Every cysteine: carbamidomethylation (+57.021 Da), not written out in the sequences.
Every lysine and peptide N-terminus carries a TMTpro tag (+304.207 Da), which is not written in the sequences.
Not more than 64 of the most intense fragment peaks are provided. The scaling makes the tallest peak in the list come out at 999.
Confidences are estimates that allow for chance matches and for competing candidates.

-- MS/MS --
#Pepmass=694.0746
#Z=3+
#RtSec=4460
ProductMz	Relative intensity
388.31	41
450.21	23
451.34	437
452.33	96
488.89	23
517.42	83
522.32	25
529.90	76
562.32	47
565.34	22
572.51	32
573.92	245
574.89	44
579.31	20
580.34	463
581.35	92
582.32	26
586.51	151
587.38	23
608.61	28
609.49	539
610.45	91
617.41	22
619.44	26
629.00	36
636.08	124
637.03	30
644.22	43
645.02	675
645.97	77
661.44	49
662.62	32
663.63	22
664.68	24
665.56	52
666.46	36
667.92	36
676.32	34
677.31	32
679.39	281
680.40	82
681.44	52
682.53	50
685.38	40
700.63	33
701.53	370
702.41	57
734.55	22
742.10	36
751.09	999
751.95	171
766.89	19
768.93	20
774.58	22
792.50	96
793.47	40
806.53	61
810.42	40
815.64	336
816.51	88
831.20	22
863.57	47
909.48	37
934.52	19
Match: AAQLCGAGLAAIVEK (very strong, 99%)
Calculated monoisotopic mass: 2079.2007 Da
Mass error: +0.6 ppm
Cleavages seen: 7 of 14
From protein: Hexokinase HKDC1 (HKDC1, Q2TB90)
Location: 829-843
Protein's organism: Homo sapiens
Measured neutral mass: 2079.202 Da
Assigned peaks: b13 2+ at 751.09, b11 2+ at 645.02, b10 2+ at 609.49, y2 at 580.34, y1 at 451.34, b12 2+ at 701.53, b14 2+ at 815.64, y3 at 679.39, b9 2+ at 573.92, b11-H2O 2+ at 636.08, y4 at 792.50, y1 M+1 at 452.33, y2 M+1 at 581.35, b8 2+ at 517.42, y3 M+1 at 680.40, y5 at 863.57, y4 M+1 at 793.47, y6 at 934.52

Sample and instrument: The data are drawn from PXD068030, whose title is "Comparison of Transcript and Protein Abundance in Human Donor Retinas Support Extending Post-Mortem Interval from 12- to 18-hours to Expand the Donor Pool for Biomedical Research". Origin (species): Homo sapiens. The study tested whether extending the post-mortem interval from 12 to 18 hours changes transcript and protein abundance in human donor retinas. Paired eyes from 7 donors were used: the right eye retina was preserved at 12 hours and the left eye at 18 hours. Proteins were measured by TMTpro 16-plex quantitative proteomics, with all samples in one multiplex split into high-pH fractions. Sample conditions: material: retina (macular punch inferior to fovea); mixed in multiplex: post-mortem interval 12 h and 18 h, 7 donors; fraction: high pH fraction 31% acetonitrile. Digestion was done with trypsin. These are CID spectra acquired on Orbitrap Eclipse. MS2 resolution: low (0.5 m/z tolerance).